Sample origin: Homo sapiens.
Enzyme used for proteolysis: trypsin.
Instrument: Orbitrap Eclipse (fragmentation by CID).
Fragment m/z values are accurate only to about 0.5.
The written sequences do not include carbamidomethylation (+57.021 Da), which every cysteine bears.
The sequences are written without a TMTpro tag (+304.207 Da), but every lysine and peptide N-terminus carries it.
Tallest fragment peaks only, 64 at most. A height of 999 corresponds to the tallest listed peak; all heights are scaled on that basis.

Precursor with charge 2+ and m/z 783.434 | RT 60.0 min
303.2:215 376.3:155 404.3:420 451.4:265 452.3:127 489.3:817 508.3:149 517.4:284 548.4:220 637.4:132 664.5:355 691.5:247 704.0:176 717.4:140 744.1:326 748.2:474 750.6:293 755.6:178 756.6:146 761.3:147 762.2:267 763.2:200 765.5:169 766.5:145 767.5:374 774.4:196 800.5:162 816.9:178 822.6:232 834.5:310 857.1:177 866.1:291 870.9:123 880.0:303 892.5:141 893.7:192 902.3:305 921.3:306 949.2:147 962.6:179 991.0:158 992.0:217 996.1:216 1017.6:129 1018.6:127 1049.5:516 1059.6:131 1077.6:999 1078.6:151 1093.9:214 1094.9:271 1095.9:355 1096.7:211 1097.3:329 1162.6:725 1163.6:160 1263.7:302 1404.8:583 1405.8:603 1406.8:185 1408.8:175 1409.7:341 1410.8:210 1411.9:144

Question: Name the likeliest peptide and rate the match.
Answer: VIFGIQDGEQR [firm]

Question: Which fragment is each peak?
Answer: 303.2 y2; 489.3 y4; 902.3 y8; 1049.5 y9; 1162.6 y10; 404.3 b1; 517.4 b2; 664.5 b3; 834.5 b5; 962.6 b6; 1077.6 b7; 1263.7 b9; 1059.6 b7-H2O; 376.3 a1; 774.4 precursor-H2O^2; 1078.6 b7 M+1; 1163.6 y10 M+1